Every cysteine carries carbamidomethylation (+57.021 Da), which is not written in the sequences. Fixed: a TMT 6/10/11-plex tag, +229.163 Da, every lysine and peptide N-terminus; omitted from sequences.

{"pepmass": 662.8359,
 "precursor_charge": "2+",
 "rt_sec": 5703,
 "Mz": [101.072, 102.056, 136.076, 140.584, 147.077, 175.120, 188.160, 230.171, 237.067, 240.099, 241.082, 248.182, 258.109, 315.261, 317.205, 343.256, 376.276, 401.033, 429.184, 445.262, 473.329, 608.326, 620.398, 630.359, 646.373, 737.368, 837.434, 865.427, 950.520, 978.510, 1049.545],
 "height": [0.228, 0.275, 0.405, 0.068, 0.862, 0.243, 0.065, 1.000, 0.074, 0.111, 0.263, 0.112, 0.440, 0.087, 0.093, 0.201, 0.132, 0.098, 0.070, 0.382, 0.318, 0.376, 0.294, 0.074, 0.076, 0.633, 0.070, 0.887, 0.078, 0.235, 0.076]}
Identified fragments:
y1 +Q 147.077
b1 +S 317.205
b2 +Q 445.262
b3 +Y 608.326
b4 +E 737.368
b5 +Q 865.427
b6 +L 978.510
b7 +A 1049.545
y2-H2O 258.109
a5 837.434
a6 950.520
imm(Q) 101.072
imm(E) 102.056
imm(Y) 136.076
cleaved tag 230.171
Leading candidate: SQYEQLAEQ, probability 0.99
Bond coverage: 8 of 8; Measured neutral mass: 1323.657 Da

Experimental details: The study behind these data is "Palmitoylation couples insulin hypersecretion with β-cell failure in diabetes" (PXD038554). This sample is of Mus musculus origin. Sample details: material: pancreatic islets; extract: acyl-RAC palmitoylated protein enrichment. Digest: trypsin. Spectra were acquired on Q Exactive HF.